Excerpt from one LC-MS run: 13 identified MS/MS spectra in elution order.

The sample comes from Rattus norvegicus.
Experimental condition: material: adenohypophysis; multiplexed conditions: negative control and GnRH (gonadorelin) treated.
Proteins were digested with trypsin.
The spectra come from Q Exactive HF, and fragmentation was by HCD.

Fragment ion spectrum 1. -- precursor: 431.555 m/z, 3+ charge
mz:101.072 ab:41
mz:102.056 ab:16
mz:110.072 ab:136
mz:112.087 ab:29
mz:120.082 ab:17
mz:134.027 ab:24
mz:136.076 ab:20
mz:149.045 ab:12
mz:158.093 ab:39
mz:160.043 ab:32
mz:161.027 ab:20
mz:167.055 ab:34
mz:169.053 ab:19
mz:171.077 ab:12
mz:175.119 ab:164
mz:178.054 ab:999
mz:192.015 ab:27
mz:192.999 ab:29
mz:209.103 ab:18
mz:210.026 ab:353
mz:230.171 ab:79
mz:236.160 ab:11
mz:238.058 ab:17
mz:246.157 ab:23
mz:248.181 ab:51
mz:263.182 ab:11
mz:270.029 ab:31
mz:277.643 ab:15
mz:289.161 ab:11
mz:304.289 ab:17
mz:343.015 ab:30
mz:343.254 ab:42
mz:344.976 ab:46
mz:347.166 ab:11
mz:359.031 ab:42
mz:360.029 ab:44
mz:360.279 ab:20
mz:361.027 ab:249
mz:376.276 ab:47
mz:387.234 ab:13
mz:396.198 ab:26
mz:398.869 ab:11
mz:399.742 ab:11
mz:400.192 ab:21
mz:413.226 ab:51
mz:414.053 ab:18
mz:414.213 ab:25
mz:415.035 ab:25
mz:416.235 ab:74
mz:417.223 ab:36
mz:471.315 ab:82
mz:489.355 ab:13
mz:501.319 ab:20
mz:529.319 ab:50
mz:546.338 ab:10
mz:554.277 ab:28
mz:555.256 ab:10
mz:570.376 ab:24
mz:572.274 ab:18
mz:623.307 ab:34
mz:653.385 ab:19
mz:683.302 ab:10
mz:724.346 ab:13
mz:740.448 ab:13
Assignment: (+229.16)-EGLQNM(+15.99)EAR
Assignment confidence: probable
Theoretical neutral mass: 1291.6393 Da
Explained intensity: 16%
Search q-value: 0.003
Peak annotations:
101.072 → immonium Q
102.056 → immonium E
112.087 → immonium R-NH3
158.093 → y1-NH3
175.119 → y1
230.171 → tag ion
246.157 → y2
416.235 → b2
501.319 → a3
529.319 → b3
572.274 → y5-CH4SO

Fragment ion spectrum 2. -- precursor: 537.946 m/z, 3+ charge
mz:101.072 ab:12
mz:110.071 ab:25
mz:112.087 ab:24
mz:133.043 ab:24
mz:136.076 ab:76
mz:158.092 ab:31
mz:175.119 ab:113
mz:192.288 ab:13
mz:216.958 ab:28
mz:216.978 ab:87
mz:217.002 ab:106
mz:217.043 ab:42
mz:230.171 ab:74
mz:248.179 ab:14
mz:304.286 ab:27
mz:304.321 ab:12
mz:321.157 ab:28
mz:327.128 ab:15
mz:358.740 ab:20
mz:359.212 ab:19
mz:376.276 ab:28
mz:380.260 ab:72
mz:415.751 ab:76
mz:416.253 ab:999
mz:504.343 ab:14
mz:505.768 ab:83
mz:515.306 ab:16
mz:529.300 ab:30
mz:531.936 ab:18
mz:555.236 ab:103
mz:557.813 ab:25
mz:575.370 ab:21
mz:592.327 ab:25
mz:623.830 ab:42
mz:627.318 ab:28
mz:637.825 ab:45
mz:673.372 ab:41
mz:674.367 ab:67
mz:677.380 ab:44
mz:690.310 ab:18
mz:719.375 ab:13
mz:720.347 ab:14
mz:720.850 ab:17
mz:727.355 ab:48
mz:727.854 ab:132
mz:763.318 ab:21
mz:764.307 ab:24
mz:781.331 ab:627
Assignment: (+229.16)-EK(+229.16)DPEGC(+57.02)YR
Assignment confidence: confident
Theoretical neutral mass: 1610.8128 Da
Explained intensity: 66%
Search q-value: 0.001
Peak annotations:
112.087 → immonium R-NH3
133.043 → immonium C(cam)
136.076 → immonium Y
158.092 → y1-NH3
175.119 → y1
230.171 → tag ion
321.157 → y2-NH3
358.740 → b2^2+
359.212 → b1
416.253 → b3^2+
529.300 → b5^2+
555.236 → y4
557.813 → b6^2+
627.318 → y8^2+
637.825 → b7^2+
763.318 → y6-H2O
764.307 → y6-NH3
781.331 → y6

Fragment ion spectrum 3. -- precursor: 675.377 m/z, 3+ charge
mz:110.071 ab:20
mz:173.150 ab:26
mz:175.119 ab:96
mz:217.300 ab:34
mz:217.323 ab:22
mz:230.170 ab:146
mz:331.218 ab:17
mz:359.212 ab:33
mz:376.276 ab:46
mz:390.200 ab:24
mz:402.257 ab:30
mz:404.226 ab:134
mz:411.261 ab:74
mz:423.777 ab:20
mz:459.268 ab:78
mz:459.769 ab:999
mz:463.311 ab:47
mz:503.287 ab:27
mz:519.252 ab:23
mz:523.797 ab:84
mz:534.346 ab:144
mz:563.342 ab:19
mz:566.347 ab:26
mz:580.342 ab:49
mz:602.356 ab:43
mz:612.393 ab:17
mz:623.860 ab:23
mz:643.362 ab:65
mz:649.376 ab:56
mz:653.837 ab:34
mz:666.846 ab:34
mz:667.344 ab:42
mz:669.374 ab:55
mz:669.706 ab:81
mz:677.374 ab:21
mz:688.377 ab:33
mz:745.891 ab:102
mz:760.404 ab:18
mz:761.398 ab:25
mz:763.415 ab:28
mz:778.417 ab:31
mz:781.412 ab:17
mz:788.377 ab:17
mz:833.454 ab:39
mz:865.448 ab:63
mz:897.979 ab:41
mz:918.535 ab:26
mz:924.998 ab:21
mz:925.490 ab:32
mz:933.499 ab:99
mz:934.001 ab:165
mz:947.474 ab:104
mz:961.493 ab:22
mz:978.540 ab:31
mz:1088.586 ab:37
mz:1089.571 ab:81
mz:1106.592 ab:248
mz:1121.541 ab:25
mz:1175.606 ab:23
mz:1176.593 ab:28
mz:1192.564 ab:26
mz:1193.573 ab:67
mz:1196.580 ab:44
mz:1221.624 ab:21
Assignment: (+229.16)-ESK(+229.16)DQLSEDASK(+229.16)
Assignment confidence: confident
Theoretical neutral mass: 2023.1042 Da
Explained intensity: 62%
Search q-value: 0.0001
Peak annotations:
230.170 → tag ion
331.218 → a1
359.212 → b1
376.276 → y1
402.257 → b3^2+
459.769 → b4^2+
463.311 → y2
523.797 → b5^2+
534.346 → y3
580.342 → b6^2+
623.860 → b7^2+
649.376 → y4
669.374 → precursor-H2O^3+
669.706 → precursor-NH3^3+
688.377 → b8^2+
745.891 → b9^2+
760.404 → y5-H2O
761.398 → y5-NH3
778.417 → y5
781.412 → b10^2+
833.454 → y11^2+
865.448 → y6
918.535 → b4
961.493 → y7-NH3
978.540 → y7
1088.586 → y8-H2O
1089.571 → y8-NH3
1106.592 → y8
1221.624 → y9
Probably co-isolated: (+229.16)-C(+57.02)LVTEDTQR (2+, m/z 675.85): y1 175.119, y3 404.226, b2 503.287, y4 519.252, b3 602.356, b6 947.474

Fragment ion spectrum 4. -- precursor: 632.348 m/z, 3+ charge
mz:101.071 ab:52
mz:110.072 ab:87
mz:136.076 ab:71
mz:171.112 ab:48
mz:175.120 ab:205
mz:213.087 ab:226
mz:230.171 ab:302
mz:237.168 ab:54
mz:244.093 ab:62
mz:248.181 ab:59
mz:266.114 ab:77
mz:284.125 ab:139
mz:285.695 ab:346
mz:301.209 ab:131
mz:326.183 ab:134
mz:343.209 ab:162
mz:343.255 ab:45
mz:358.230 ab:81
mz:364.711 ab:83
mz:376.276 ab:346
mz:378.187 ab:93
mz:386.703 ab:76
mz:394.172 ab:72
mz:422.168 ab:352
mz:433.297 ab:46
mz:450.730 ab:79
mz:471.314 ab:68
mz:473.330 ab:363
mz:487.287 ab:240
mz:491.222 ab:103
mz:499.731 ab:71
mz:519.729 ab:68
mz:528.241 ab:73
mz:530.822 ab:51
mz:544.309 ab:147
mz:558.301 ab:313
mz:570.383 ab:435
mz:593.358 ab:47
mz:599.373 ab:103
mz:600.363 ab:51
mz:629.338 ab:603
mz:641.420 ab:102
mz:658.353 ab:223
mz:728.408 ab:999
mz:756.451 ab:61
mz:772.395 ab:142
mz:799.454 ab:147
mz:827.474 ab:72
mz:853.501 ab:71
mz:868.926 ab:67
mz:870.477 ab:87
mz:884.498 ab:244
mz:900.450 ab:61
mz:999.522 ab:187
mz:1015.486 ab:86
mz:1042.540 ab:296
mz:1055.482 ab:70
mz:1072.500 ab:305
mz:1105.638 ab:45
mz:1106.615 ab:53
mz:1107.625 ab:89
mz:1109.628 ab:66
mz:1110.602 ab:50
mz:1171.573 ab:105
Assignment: (+229.16)-QLQEAAGDPDAPPK(+229.16)
Assignment confidence: confident
Theoretical neutral mass: 1894.0202 Da
Explained intensity: 31%
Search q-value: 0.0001
Peak annotations:
101.071 → immonium Q
230.171 → tag ion
237.168 → y2^2+
244.093 → int(AGD)
284.125 → int(PDA)
285.695 → y3^2+
358.230 → b1
376.276 → y1
471.314 → b2
473.330 → y2
570.383 → y3
599.373 → b3
641.420 → y4
756.451 → y5
799.454 → b5
853.501 → y6
1042.540 → b8

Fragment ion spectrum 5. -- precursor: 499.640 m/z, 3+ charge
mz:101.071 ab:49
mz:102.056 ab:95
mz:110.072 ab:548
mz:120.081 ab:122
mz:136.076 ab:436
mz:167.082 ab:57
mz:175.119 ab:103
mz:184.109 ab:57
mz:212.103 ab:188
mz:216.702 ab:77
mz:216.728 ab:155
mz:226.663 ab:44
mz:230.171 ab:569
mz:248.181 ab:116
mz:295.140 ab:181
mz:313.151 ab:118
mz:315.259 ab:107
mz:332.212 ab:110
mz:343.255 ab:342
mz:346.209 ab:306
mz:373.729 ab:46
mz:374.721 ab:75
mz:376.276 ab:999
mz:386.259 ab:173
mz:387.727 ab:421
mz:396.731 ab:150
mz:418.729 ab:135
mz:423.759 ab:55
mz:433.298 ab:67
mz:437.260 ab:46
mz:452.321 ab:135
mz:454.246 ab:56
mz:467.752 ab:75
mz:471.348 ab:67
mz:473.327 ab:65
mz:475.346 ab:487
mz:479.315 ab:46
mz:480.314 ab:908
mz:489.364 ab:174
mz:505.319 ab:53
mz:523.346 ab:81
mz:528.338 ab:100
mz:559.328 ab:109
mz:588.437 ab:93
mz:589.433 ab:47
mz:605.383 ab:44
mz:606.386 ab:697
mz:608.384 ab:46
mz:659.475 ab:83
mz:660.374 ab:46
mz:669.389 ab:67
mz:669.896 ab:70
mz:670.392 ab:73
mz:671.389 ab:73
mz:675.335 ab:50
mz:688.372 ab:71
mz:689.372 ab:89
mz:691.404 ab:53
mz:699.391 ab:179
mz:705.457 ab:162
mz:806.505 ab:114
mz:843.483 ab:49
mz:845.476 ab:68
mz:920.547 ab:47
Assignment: (+229.16)-IHPNTVMVK(+229.16)
Assignment confidence: confident
Theoretical neutral mass: 1495.8951 Da
Explained intensity: 63%
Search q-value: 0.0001
Peak annotations:
110.072 → immonium H
184.109 → int(PN-CO)
212.103 → int(PN)
230.171 → tag ion
295.140 → int(PNT-H2O)
313.151 → int(PNT)
315.259 → a1
343.255 → b1
346.209 → b4^2+
376.276 → y1
387.727 → b5-H2O^2+
396.731 → b5^2+
437.260 → b6-H2O^2+
452.321 → a2
475.346 → y2
480.314 → b2
606.386 → y3
691.404 → b4
705.457 → y4
806.505 → y5
920.547 → y6

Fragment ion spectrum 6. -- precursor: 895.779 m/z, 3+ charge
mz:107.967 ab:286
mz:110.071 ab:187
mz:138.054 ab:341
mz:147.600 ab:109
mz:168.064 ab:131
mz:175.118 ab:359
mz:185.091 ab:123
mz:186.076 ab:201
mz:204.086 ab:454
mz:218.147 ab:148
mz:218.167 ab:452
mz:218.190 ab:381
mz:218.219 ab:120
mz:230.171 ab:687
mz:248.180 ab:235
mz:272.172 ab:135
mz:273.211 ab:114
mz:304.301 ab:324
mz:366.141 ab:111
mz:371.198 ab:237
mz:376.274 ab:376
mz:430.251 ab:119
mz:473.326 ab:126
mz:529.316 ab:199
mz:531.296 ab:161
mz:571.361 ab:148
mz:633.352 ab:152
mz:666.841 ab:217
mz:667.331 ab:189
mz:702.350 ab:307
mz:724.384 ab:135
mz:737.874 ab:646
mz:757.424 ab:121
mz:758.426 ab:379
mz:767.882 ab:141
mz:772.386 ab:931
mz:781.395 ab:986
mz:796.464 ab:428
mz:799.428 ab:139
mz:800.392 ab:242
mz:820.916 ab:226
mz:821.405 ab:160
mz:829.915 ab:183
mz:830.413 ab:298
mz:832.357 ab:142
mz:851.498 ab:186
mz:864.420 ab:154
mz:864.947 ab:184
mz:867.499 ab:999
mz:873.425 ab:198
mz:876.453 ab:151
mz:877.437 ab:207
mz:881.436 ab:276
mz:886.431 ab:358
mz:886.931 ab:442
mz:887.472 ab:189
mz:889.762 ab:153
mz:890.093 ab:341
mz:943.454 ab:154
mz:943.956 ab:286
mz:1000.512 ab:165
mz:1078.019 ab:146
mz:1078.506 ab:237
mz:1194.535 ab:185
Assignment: (+229.16)-EATPGDISPYTIPEEDRHC(+57.02)IR
Assignment confidence: probable
Theoretical neutral mass: 2684.3067 Da
Explained intensity: 22%
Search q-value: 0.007
Peak annotations:
110.071 → immonium H
175.118 → y1
230.171 → tag ion
371.198 → y5^2+
430.251 → b2
531.296 → b3
800.392 → b6
886.931 → y14^2+
889.762 → precursor-H2O^3+
890.093 → precursor-NH3^3+
943.454 → y15^2+
943.956 → y15^2+ M+1
1000.512 → b8
1078.019 → y18^2+
1194.535 → y9-NH3

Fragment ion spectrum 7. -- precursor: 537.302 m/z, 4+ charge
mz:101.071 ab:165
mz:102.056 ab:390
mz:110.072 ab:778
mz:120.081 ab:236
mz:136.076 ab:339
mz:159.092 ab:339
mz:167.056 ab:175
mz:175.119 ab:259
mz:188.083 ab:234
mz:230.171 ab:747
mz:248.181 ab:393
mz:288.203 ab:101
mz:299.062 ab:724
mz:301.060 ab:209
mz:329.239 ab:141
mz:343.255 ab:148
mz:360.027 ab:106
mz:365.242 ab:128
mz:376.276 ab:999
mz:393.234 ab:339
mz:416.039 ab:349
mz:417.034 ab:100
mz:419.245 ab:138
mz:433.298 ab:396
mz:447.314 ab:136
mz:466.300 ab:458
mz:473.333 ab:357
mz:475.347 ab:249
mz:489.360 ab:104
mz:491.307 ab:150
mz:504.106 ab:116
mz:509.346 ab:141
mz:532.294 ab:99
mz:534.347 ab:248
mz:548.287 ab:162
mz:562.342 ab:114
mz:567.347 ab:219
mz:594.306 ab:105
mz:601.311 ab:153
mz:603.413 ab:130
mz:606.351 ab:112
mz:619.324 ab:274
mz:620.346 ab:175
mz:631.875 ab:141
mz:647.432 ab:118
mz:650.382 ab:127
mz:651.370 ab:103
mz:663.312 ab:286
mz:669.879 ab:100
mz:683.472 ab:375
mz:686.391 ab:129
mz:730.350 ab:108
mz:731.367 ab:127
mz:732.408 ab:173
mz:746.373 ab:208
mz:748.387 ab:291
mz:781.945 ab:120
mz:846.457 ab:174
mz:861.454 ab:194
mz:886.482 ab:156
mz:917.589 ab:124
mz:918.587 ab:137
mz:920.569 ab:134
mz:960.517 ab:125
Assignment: (+229.16)-SSQSLPSDSSPQLQVK(+229.16)
Assignment confidence: probable
Theoretical neutral mass: 2145.1683 Da
Explained intensity: 20%
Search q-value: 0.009
Peak annotations:
101.071 → immonium Q
230.171 → tag ion
376.276 → y1
475.347 → y2
532.294 → b3
601.311 → b4-H2O
603.413 → y3
619.324 → b4
732.408 → b5

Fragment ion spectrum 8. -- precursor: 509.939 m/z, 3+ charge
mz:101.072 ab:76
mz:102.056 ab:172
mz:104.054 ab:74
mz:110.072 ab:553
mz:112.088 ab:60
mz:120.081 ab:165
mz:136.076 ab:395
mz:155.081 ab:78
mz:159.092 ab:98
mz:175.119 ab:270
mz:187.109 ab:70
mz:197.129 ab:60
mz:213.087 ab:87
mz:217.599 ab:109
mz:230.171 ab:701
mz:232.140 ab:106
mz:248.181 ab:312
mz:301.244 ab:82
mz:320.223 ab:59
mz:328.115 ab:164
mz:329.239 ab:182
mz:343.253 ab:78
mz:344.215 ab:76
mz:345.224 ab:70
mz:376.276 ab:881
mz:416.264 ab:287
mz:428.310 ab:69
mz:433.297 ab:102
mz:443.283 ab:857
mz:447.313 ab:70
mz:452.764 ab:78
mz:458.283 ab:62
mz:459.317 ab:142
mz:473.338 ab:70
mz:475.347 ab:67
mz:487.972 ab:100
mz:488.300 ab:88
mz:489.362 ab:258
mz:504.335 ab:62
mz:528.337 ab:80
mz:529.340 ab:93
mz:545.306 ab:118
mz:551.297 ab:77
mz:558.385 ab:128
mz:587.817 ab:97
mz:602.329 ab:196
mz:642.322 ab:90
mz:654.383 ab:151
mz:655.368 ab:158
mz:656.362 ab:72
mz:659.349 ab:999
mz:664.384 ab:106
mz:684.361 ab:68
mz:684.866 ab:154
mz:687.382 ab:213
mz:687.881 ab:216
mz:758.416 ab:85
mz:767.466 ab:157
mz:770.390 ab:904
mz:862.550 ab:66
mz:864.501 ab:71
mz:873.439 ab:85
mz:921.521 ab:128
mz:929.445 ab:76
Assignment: (+229.16)-VNPDDVGGEALGR
Assignment confidence: confident
Theoretical neutral mass: 1526.7892 Da
Explained intensity: 47%
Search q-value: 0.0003
Peak annotations:
102.056 → immonium E
112.088 → immonium R-NH3
175.119 → y1
230.171 → tag ion
232.140 → y2
301.244 → a1
328.115 → int(PDD)
329.239 → b1
345.224 → y3
416.264 → y4
443.283 → b2
545.306 → y5
602.329 → y6
642.322 → y7-NH3
655.368 → b4
659.349 → y7
758.416 → y8
770.390 → b5
873.439 → y9

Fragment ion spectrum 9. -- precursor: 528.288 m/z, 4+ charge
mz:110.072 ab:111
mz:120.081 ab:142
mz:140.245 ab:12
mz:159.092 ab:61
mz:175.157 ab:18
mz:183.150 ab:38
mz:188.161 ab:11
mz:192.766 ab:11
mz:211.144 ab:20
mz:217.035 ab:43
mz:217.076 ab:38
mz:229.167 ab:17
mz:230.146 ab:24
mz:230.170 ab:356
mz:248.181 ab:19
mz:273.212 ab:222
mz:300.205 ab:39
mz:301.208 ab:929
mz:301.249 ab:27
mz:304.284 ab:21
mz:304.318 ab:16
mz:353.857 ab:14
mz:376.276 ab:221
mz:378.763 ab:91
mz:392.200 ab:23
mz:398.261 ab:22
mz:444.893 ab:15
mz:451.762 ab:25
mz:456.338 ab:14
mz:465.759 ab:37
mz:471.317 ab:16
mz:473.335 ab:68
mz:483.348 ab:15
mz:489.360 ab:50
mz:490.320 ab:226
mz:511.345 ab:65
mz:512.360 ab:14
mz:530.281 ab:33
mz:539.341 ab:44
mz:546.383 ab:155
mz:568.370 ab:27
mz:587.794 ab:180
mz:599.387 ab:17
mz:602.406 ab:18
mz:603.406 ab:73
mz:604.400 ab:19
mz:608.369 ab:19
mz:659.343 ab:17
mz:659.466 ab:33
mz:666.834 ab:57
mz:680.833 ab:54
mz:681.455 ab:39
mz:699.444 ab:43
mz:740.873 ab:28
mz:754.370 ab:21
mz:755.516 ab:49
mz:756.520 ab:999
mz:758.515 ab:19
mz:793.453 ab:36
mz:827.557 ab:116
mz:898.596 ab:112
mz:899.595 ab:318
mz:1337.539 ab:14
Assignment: (+229.16)-QLHGQHEDWFINK(+229.16)
Assignment confidence: confident
Theoretical neutral mass: 2109.1162 Da
Explained intensity: 29%
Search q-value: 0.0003
Peak annotations:
110.072 → immonium H
120.081 → immonium F
159.092 → immonium W
230.170 → tag ion
353.857 → b7^3+
376.276 → y1
392.200 → b8^3+
465.759 → b6^2+
471.317 → b2
490.320 → y2
530.281 → b7^2+
587.794 → b8^2+
603.406 → y3
608.369 → b3
659.343 → y8^2+
680.833 → b9^2+
754.370 → b10^2+
793.453 → b5

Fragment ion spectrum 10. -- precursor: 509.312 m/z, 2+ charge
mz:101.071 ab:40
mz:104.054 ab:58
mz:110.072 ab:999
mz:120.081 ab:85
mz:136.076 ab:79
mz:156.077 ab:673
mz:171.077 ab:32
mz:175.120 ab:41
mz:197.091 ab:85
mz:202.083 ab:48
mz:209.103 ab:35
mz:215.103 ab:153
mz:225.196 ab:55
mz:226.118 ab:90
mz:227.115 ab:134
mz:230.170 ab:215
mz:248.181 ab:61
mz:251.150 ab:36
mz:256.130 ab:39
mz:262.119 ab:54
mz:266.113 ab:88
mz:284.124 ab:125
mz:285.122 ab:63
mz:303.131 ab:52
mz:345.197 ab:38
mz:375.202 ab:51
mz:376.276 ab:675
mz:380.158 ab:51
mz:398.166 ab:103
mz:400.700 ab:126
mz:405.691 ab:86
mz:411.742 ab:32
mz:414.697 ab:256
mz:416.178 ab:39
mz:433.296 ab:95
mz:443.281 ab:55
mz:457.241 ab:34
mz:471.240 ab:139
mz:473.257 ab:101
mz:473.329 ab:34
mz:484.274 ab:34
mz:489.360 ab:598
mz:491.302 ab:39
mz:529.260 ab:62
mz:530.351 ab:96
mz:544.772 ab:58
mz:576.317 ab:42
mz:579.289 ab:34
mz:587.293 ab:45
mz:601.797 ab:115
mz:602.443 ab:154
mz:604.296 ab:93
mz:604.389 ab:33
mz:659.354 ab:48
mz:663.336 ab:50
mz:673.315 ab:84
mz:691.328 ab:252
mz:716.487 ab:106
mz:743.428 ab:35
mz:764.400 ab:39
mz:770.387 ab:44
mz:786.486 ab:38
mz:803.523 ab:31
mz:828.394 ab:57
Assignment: (+42.01)-ATSNLLK(+229.16)
Assignment confidence: confident
Theoretical neutral mass: 1016.6069 Da
Explained intensity: 34%
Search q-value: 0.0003
Peak annotations:
197.091 → b2-H2O
215.103 → b2
230.170 → tag ion
284.124 → b3-H2O
285.122 → int(TSN-H2O)
303.131 → int(TSN)
376.276 → y1
398.166 → b4-H2O
416.178 → b4
489.360 → y2
529.260 → b5
602.443 → y3
716.487 → y4
786.486 → y5-NH3
803.523 → y5

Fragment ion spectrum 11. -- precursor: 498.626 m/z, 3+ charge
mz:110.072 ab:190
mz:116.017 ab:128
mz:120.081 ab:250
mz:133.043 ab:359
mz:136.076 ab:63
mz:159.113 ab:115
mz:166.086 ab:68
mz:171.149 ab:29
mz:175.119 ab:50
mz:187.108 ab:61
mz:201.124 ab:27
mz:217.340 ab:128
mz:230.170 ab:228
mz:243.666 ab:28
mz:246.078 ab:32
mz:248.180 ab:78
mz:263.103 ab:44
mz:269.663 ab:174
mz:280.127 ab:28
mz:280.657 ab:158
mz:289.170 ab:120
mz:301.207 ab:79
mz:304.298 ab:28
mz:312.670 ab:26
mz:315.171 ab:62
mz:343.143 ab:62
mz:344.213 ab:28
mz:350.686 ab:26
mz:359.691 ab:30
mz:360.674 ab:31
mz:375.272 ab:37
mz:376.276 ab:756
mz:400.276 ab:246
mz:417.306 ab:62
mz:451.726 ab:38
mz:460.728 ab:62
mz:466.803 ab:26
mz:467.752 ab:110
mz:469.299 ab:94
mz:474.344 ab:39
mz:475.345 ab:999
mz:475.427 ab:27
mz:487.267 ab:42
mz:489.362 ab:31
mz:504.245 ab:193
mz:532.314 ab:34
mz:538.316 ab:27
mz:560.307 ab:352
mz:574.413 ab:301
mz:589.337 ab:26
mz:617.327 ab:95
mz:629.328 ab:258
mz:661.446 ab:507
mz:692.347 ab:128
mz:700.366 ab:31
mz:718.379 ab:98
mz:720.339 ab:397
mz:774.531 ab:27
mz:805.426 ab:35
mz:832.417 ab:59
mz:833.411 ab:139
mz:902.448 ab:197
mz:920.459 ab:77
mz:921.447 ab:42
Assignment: (+229.16)-AVC(+57.02)C(+57.02)LSVVK(+229.16)
Assignment confidence: confident
Theoretical neutral mass: 1492.8511 Da
Explained intensity: 59%
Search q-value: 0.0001
Peak annotations:
133.043 → immonium C(cam)
159.113 → int(SV-CO)
187.108 → int(SV)
201.124 → int(LS)
230.170 → tag ion
301.207 → b1
376.276 → y1
400.276 → b2
475.345 → y2
532.314 → a3
560.307 → b3
574.413 → y3
661.446 → y4
692.347 → a4
720.339 → b4
774.531 → y5
902.448 → b6-H2O
920.459 → b6

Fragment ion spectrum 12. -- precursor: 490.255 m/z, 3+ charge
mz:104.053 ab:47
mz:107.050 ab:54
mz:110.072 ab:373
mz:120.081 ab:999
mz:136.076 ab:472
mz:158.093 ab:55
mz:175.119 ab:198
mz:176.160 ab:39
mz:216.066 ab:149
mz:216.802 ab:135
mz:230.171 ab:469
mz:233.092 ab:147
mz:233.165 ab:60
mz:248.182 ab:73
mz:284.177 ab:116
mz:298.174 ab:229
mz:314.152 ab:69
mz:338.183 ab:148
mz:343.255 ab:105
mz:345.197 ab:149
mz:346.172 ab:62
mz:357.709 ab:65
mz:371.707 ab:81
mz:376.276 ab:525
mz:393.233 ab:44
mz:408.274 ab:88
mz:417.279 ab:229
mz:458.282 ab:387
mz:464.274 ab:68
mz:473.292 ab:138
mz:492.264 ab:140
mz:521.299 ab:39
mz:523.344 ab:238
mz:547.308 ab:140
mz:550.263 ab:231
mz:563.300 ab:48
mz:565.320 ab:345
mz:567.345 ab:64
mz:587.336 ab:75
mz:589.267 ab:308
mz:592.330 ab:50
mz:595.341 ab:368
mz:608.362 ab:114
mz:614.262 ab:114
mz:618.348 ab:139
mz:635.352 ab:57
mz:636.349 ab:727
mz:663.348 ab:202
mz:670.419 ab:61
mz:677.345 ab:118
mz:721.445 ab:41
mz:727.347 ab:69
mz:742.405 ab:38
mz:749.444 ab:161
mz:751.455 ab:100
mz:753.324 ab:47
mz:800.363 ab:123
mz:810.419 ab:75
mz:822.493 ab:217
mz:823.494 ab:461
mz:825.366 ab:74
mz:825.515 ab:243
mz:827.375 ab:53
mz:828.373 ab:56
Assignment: (+229.16)-IDHFIM(+15.99)EYR
Assignment confidence: confident
Theoretical neutral mass: 1467.7383 Da
Explained intensity: 43%
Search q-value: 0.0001
Peak annotations:
104.053 → immonium M
110.072 → immonium H
120.081 → immonium F
136.076 → immonium Y
158.093 → y1-NH3
175.119 → y1
230.171 → tag ion
298.174 → b3^2+
338.183 → y2
343.255 → b1
371.707 → b4^2+
458.282 → b2
550.263 → y4-CH4SO
567.345 → a3
595.341 → b3
614.262 → y4
663.348 → y5-CH4SO
727.347 → y5
742.405 → b4
810.419 → y6-CH4SO

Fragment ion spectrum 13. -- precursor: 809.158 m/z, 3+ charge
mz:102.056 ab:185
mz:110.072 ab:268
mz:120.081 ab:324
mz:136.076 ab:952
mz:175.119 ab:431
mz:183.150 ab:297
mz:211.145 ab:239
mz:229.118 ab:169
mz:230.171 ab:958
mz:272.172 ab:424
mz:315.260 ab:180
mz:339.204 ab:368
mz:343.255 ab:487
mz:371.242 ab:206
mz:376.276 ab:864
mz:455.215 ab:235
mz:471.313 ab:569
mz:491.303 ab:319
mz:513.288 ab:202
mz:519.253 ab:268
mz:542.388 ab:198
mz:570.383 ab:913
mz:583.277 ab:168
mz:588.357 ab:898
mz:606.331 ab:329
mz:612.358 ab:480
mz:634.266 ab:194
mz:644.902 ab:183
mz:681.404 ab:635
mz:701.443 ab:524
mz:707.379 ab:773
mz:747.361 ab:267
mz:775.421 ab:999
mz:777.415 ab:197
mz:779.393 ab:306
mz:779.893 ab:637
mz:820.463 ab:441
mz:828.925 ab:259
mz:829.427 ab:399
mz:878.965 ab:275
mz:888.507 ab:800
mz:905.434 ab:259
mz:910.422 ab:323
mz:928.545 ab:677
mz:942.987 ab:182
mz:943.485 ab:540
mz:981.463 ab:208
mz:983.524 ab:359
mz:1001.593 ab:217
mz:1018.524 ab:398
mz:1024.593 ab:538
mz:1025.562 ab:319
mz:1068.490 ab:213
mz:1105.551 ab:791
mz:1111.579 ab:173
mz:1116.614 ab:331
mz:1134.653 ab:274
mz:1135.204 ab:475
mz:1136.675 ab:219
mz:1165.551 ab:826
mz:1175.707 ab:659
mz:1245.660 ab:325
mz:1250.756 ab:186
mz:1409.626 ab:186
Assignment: (+229.16)-IQVPIEDILPSK(+229.16)EEK(+229.16)
Assignment confidence: confident
Theoretical neutral mass: 2424.4448 Da
Explained intensity: 31%
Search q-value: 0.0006
Peak annotations:
102.056 → immonium E
230.171 → tag ion
315.260 → a1
343.255 → b1
376.276 → y1
455.215 → int(PIED)
471.313 → b2
542.388 → a3
570.383 → b3
588.357 → y6^2+
644.902 → y7^2+
701.443 → y8^2+
928.545 → y12^2+
1024.593 → b7
1175.707 → y6
1250.756 → b9